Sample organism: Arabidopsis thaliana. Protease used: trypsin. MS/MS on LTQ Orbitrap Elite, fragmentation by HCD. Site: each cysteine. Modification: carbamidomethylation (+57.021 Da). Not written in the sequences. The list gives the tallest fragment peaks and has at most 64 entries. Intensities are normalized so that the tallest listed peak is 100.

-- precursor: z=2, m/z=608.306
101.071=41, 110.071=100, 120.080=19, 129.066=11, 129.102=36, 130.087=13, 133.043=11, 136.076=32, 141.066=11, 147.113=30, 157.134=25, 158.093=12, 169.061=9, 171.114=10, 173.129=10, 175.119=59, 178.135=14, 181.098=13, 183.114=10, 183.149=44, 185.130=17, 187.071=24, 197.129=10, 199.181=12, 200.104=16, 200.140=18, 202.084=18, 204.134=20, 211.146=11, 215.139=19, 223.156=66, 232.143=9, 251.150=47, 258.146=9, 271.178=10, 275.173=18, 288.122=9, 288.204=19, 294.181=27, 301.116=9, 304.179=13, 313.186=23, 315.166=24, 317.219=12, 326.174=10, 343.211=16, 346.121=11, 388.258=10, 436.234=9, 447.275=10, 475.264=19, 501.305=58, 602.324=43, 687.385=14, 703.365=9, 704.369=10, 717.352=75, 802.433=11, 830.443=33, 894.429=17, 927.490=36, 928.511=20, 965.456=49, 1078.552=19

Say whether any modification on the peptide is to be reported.
No, nothing to report.

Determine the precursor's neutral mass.
First m/z − 1.00728, then × 2: 1214.597 Da.

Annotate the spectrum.
175.119 [y_1] | 232.143 [y_2] | 894.429 [y_8] | 965.456 [y_9] | 1078.552 [y_10] | 251.150 [b_2] | 436.234 [b_4] | 158.093 [y_1-NH3] | 304.179 [b_3-H2O] | 223.156 [a_2] | 346.121 [internal ANC] | 110.071 [imm(H)] | 120.080 [imm(F)] | 133.043 [imm(C(cam))]

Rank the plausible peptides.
{"HLANCAIGFGR": "95%"}

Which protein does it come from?
Probable pectate lyase 20 (At5g48900, Q93WF1), residues 87 to 97 (shared; other genes: 2).

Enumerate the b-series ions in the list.
b2 and b4.

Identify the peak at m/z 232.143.
It is y_2 at m/z 232.143: the last 2 residues (GR), charge 1+.

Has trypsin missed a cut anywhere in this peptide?
No.